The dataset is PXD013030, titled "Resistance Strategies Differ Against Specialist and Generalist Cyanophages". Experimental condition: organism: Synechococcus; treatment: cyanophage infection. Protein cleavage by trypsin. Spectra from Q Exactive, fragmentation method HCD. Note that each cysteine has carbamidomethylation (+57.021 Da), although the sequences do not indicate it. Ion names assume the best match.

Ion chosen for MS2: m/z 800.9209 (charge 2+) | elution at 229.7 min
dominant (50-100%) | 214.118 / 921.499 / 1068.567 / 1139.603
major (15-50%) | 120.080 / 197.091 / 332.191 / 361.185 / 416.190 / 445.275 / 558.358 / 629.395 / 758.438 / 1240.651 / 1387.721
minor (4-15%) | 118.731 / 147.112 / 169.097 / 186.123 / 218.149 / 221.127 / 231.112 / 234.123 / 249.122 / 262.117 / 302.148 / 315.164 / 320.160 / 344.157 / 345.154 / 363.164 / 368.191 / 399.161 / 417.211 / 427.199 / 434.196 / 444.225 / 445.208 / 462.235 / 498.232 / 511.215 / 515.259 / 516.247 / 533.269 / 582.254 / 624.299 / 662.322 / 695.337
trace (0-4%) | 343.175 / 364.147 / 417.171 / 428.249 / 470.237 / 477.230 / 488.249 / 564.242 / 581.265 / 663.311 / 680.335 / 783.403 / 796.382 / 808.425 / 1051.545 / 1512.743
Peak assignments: no assignments
Match: unidentified
Measured neutral mass: 1599.827 Da